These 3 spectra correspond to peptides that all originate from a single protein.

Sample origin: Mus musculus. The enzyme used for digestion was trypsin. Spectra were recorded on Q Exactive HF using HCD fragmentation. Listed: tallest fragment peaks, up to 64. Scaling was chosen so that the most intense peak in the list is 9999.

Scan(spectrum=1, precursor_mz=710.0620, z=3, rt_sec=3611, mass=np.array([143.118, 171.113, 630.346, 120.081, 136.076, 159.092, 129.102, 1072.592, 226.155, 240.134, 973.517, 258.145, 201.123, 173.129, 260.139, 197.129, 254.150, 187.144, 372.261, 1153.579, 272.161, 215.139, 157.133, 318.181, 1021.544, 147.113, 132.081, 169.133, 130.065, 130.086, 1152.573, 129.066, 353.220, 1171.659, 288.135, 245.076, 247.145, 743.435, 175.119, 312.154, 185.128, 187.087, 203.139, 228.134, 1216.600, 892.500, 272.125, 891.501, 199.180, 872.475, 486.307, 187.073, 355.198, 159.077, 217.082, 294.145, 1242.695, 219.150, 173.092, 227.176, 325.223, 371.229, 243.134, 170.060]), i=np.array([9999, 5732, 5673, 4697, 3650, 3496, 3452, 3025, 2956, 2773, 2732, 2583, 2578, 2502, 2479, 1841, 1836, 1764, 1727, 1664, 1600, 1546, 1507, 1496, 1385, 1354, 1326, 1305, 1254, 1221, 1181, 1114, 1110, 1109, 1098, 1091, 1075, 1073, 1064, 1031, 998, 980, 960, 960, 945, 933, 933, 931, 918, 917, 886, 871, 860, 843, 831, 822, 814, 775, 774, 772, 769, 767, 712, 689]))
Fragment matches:
- y1-H2O, 129.102
- y1-NH3, 130.086
- a2, 143.118
- y1, 147.113
- b2, 171.113
- b3-H2O, 240.134
- int(ASL-H2O), 254.150
- b3, 258.145
- int(AEA), 272.125
- int(ASL), 272.161
- b4-H2O, 353.220
- int(PKE), 355.198
- b4, 371.229
- y5, 630.346
- y6, 743.435
- y7, 872.475
- y8, 973.517
- y9, 1072.592
- y10, 1171.659
- y11, 1242.695
Peptide call: VASLLTTAEAVVTEIPKEEK 0.99

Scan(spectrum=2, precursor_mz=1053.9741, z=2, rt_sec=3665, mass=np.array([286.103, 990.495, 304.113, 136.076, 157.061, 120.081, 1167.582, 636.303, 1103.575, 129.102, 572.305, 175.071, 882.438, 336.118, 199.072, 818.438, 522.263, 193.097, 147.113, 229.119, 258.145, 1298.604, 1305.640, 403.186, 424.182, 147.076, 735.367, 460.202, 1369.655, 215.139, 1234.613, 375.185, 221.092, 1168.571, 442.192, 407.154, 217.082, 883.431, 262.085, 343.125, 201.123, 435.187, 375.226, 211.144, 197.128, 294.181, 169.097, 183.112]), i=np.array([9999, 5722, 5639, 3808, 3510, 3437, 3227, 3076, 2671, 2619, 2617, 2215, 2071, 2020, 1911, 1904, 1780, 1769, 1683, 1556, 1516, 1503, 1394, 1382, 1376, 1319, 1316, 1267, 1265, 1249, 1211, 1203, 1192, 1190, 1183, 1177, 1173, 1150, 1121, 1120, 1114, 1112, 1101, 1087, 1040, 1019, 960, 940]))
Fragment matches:
- F immonium, 120.081
- y1-H2O, 129.102
- Y immonium, 136.076
- a2, 147.076
- y1, 147.113
- b2-H2O, 157.061
- b2, 175.071
- int(GY-CO), 193.097
- int(SE-H2O), 199.072
- int(EV-CO), 201.123
- int(SE), 217.082
- int(GY), 221.092
- int(EV), 229.119
- y2-H2O, 258.145
- int(NM[+15.9949]), 262.085
- b3-H2O, 286.103
- b3, 304.113
- int(GYD), 336.118
- a4, 375.185
- y3, 375.226
- b4, 403.186
- int(GYDA), 407.154
- int(VGYD), 435.187
- b5-H2O, 442.192
- b5, 460.202
- y4, 522.263
- y5-CH4SO, 572.305
- y5, 636.303
- y6, 735.367
- y7-CH4SO, 818.438
- y7, 882.438
- y9-CH4SO, 990.495
- y10-CH4SO, 1103.575
- y10, 1167.582
- y11-CH4SO, 1234.613
- y11, 1298.604
- y12, 1369.655
Peptide call: SSEVGYDAMLGDFVNM[+15.9949]VEK 0.99

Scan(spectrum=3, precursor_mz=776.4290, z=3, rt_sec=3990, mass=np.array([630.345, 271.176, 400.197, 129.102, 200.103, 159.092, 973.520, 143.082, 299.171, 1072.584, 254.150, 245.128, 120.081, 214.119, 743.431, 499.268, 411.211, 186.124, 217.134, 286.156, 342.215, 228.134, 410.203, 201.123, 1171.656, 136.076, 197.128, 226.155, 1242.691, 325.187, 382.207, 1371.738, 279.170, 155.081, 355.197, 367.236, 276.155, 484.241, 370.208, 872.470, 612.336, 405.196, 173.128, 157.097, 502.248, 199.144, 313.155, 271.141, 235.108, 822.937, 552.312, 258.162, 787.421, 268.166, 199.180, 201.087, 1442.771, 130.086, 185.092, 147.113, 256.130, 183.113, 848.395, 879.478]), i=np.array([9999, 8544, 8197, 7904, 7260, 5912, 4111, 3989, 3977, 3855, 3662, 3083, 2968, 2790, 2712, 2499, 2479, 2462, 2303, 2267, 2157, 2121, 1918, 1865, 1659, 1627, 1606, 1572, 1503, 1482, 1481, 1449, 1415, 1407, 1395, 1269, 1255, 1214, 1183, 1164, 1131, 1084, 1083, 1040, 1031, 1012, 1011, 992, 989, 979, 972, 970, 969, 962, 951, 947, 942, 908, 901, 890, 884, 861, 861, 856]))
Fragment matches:
- y1-H2O, 129.102
- y1-NH3, 130.086
- b2, 143.082
- y1, 147.113
- b3, 200.103
- int(AGV), 228.134
- a4, 271.176
- y2, 276.155
- b4, 299.171
- a5, 342.215
- int(PKE), 355.197
- b5, 370.208
- y3, 405.196
- int(PKEE), 484.241
- b7-H2O, 552.312
- y5-H2O, 612.336
- y5, 630.345
- y6, 743.431
- y15++, 822.937
- y7, 872.470
- y16++, 879.478
- y8, 973.520
- y9, 1072.584
- y10, 1171.656
- y11, 1242.691
- y12, 1371.738
- y13, 1442.771
Peptide call: AAGVASLLTTAEAVVTEIPKEEK 0.99

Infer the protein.
60 kDa heat shock protein, mitochondrial (Hspd1, P63038).

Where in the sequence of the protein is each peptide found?
SSEVGYDAMLGDFVNMVEK (498-516), AAGVASLLTTAEAVVTEIPKEEK (532-554), VASLLTTAEAVVTEIPKEEK (535-554).

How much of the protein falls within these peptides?
7%, that is 42 of 573 residues.